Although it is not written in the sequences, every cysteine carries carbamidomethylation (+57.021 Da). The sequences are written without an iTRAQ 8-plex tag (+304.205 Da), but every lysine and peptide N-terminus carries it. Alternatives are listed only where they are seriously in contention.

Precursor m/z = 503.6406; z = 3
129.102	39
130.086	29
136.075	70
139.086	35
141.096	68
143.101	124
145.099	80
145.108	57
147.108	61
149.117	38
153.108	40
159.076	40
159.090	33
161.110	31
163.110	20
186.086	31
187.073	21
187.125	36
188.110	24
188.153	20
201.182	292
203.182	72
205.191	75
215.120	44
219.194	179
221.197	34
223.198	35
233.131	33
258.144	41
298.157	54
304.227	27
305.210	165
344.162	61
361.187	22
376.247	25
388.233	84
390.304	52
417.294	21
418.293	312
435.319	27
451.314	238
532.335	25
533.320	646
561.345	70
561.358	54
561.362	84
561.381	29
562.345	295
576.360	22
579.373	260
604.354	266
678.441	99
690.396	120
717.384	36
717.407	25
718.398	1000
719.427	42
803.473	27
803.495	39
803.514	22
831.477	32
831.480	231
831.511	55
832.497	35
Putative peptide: IDANLVQK
Confidence in the match: confident, 99%
Lower-ranked matches: none
Modifications: only the fixed ones
Calculated monoisotopic mass: 1507.9184 Da
Precursor mass error: -12.2 ppm
Explained intensity: 62%
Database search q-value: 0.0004
Order taken from the database: none
Peak labels:
int(DA-CO)	159.076
int(AN)	186.086
int(DA)	187.073
tag ion	305.210
b1	418.293
y1	451.314
b2	533.320
y2-H2O	561.362
y2-NH3	562.345
a3	576.360
y2	579.373
b3	604.354
y3	678.441
a4	690.396
b4	718.398
a5	803.495
b5	831.480
b5 M+1	832.497

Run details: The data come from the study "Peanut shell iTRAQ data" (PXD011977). Sample source (organism): Arachis hypogaea. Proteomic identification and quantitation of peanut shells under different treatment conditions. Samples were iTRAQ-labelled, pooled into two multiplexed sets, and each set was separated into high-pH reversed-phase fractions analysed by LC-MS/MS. Protease for the digest: trypsin. Acquisition instrument: TripleTOF 5600.